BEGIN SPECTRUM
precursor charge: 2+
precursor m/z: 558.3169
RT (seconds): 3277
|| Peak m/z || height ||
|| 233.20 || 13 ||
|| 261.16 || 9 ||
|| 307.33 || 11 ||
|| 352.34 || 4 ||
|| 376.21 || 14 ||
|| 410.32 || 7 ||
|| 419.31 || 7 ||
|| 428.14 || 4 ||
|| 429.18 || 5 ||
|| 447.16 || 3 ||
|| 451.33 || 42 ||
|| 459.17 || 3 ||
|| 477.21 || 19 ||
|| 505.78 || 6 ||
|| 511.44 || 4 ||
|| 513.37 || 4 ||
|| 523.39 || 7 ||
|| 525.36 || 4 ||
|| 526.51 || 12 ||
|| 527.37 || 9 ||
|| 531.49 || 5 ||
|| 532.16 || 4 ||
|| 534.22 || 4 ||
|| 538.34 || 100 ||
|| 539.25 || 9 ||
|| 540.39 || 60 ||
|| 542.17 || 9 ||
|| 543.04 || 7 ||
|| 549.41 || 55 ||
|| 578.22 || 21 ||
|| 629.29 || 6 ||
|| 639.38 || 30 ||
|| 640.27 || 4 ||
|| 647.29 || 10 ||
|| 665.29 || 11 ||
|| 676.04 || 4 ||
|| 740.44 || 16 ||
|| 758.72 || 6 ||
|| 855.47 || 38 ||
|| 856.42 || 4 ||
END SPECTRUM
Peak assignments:
ion	m/z
y1 +K(tmtpro)	451.33
y2 +S	538.34
y3 +T	639.38
y4 +T	740.44
y5 +D	855.47
y5++	428.14
b2 +FI	261.16
b3 +D	376.21
b4 +T	477.21
b5 +T	578.22
b6 +S	665.29
b4-H2O	459.17
b6-H2O	647.29
a2	233.20
precursor-H2O++	549.41
y2 M+1	539.25
y3 M+1	640.27
y5 M+1	856.42
Leading candidate: FIDTTSK(tmtpro) (secure)
Elemental formula: C44[13C]7H83N9[15N]2O16; Theoretical neutral mass: 1114.6195 Da; Mass error: -0.2 ppm; Share of listed intensity explained: 68%; Backbone bonds with an ion: 5 of 6; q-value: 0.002

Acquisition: The sample was taken from Homo sapiens. Conditions of this sample: strain: HEK293; material: streptavidin pulldown of cell lysate; extract: biotinylated proteins (BASU proximity labelling, streptavidin enrichment); mixed conditions: ZIKV sfRNA-BoxB or control RNA motif, Zika virus or mock infection. Protein digestion was performed with trypsin. Mass spectrometer Q Exactive HF, fragmentation CID. Fragment tolerance: 0.5 m/z.